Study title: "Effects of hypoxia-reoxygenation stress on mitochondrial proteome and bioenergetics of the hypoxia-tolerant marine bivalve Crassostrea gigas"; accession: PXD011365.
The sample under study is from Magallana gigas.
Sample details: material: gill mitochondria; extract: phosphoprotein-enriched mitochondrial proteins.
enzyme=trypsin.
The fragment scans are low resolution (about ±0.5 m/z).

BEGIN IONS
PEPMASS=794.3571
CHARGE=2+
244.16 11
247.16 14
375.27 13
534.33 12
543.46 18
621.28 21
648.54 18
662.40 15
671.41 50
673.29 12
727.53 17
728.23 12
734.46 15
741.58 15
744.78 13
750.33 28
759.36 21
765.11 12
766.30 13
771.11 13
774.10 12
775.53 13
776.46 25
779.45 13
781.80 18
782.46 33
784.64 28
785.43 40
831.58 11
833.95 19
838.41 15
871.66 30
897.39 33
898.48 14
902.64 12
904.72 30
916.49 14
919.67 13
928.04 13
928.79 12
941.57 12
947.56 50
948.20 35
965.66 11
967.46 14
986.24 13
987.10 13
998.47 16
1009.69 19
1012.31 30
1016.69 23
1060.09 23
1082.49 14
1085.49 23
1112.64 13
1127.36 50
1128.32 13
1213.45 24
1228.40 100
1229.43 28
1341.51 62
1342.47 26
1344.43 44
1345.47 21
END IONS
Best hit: VFITDDFEDMMPK
Certainty: secure, 99%
Modified residues: none | Precursor mass error: -0.0 ppm | Explained intensity: 49% | Backbone bonds with an ion: 11 of 12 | Observed mass: 1586.700 Da | Residues the ladder does not order: P12-K13
Matched peaks: y2 244.16; b2 247.16; y3 375.27; y5 621.28; y11 2+ 671.41; b6-H2O 673.29; y12 2+ 744.78; y6 750.33; parent-H2O 2+ 785.43; b7 838.41; y7 897.39; y7 isotope 898.48; b8 967.46; y8 1012.31; b9 1082.49; y9 1127.36; y9 isotope 1128.32; b10 1213.45; y10 1228.40; y10 isotope 1229.43; y11 1341.51; y11 isotope 1342.47; b11 1344.43; b11 isotope 1345.47